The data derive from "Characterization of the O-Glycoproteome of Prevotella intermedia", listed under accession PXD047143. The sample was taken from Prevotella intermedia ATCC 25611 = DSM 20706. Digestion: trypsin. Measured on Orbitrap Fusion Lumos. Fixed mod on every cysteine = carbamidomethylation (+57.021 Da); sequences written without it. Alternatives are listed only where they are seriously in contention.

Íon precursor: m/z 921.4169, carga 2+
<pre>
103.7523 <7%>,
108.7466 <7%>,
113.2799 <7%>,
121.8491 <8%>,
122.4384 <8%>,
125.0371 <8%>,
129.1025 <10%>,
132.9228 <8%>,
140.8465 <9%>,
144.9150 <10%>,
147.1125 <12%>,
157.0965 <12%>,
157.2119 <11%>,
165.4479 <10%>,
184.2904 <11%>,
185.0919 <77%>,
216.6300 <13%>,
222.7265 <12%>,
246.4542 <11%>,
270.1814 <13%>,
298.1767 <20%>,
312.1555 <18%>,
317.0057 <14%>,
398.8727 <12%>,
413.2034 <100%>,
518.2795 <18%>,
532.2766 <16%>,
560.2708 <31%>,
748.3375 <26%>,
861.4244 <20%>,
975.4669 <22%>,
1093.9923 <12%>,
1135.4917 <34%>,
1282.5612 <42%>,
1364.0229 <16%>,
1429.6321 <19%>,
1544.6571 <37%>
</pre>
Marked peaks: 147.1125: y1 +K; 518.2795: y4 +EIE; 748.3375: y6 +DD; 861.4244: y7 +L; 975.4669: y8 +N; 1135.4917: y9 +C; 1282.5612: y10 +F; 1429.6321: y11 +F; 1544.6571: y12 +D; 185.0919: b2 +(+26.02)-TG; 298.1767: b3 +I; 413.2034: b4 +D; 560.2708: b5 +F; 129.1025: y1-H2O; 157.0965: a2; 270.1814: a3; 532.2766: a5
Proposed peptide: (+26.02)-TGIDFFCNLDDEIEK (high, 85%)
PTMs: an acetaldehyde adduct on the N-terminus
Error: +0.2 ppm
Cleavages seen: 10 of 14
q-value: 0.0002
Observed mass: 1840.819 Da
Order taken from the database: T1-G2, E12-E14